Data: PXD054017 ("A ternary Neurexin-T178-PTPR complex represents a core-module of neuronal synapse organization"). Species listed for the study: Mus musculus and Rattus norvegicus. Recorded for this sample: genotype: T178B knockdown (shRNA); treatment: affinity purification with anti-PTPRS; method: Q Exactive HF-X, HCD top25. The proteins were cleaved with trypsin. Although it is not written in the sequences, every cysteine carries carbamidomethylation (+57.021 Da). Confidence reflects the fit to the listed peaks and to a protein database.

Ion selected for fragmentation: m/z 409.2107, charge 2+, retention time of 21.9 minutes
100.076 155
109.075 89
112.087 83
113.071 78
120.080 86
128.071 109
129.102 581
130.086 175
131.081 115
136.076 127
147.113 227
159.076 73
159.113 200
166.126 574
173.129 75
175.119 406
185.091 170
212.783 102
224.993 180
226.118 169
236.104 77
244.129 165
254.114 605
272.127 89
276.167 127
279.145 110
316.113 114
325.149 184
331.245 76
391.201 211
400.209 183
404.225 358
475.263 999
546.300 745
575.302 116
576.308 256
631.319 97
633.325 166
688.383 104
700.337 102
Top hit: [+27.9949]-VGSAAQTR 0.90
Chemical formula: C32H56N12O13
Calculated monoisotopic mass: 816.4090 Da
Intensity explained: 55%
Cleavages seen: 7 of 7
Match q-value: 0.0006
Precursor neutral mass: 816.407 Da
Residues whose order the peaks leave open: none
Labelled peaks:
m/z 100.076: a1
m/z 112.087: imm(R-NH3)
m/z 128.071: b1
m/z 131.081: int SA-CO
m/z 159.076: int SA
m/z 175.119: y1
m/z 185.091: b2
m/z 244.129: a3
m/z 254.114: b3-H2O
m/z 272.127: b3
m/z 276.167: y2
m/z 325.149: b4-H2O
m/z 400.209: precursor-H2O 2+
m/z 404.225: y3
m/z 475.263: y4
m/z 546.300: y5
m/z 633.325: y6